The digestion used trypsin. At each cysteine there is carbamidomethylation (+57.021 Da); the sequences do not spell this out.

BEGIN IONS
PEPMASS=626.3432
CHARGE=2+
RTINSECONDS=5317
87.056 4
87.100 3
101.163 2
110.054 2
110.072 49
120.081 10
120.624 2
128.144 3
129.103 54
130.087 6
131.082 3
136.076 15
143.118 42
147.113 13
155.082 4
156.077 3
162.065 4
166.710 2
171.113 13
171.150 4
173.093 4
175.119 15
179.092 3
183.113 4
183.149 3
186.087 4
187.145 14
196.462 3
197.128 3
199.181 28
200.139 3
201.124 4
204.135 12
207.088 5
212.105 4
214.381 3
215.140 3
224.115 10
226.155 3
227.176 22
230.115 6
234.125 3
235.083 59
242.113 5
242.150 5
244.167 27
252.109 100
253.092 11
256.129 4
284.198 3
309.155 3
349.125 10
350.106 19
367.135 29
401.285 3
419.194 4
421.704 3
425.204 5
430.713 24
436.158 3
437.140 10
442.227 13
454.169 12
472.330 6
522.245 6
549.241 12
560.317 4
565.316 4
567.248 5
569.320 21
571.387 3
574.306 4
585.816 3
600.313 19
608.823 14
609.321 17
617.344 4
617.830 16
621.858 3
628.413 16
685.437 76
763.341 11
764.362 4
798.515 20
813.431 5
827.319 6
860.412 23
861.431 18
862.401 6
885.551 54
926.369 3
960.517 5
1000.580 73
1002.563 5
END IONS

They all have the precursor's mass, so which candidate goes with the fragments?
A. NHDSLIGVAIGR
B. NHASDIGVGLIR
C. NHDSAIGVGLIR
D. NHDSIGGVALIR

Answer: D, NHDSIGGVALIR.

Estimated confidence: 99%
Ions assigned: 175.119 -> y_1, 401.285 -> y_3, 472.330 -> y_4, 571.387 -> y_5, 628.413 -> y_6, 685.437 -> y_7, 798.515 -> y_8, 885.551 -> y_9, 1000.580 -> y_10, 569.320 -> y_11++, 252.109 -> b_2, 367.135 -> b_3, 454.169 -> b_4, 567.248 -> b_5, 560.317 -> y_11-H2O++, 235.083 -> b_2-NH3, 349.125 -> b_3-H2O, 350.106 -> b_3-NH3, 436.158 -> b_4-H2O, 437.140 -> b_4-NH3, 549.241 -> b_5-H2O, 763.341 -> b_8-NH3, 87.056 -> a_1, 224.115 -> a_2, 617.344 -> parent-H2O++, 617.830 -> parent-NH3++, 143.118 -> internal IG-CO, 171.113 -> internal IG, 183.113 -> internal SI-H2O, 199.181 -> internal LI-CO, 201.124 -> internal SI, 227.176 -> internal LI, 253.092 -> internal HD, 284.198 -> internal VAL, 110.072 -> imm(H)